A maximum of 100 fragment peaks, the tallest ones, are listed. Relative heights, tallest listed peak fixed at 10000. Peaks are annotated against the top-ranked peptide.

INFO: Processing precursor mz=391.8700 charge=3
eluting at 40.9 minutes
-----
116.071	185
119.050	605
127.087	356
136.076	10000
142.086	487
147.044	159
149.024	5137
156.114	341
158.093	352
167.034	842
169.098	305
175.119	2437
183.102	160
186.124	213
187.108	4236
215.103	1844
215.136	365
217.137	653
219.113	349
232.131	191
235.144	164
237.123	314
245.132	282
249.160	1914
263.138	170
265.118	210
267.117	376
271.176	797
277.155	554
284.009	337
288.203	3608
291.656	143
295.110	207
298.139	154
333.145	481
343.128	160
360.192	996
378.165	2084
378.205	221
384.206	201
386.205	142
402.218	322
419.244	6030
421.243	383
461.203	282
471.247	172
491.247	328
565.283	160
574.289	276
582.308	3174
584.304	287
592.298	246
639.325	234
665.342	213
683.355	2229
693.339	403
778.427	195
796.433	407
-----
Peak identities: 175.119: y(1); 288.203: y(2); 419.244: y(3); 582.308: y(4); 291.656: y(4) 2+; 683.355: y(5); 796.433: y(6); 215.103: b(2); 378.165: b(3); 491.247: b(4); 592.298: b(5); 158.093: y(1)-NH3; 271.176: y(2)-NH3; 402.218: y(3)-NH3; 565.283: y(4)-NH3; 665.342: y(5)-H2O; 778.427: y(6)-H2O; 471.247: y(7)-H2O 2+; 574.289: b(5)-H2O; 187.108: a(2); 217.137: int(ML-CO); 235.144: int(VY-CO); 237.123: int(TY-CO); 245.132: int(ML); 249.160: int(YL-CO); 263.138: int(VY); 265.118: int(TY); 267.117: int(YM-CO); 277.155: int(YL); 295.110: int(YM); 360.192: int(YLT-H2O); 378.205: int(YLT); 136.076: imm Y
Top candidate: DVYLTYMLR
Assignment confidence: very high, 99%
Chemical formula: C54H84N12O15S
Calculated mass: 1172.5900 Da
Explained intensity: 78%
Bonds covered: 7 of 8
Protein: TraB domain-containing protein (TRABD, Q9H4I3)
Organism: Homo sapiens
Measured neutral mass: 1172.588 Da

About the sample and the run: The sample was prepared from Homo sapiens. The proteins were cleaved with trypsin. Ion dissociation was performed by HCD.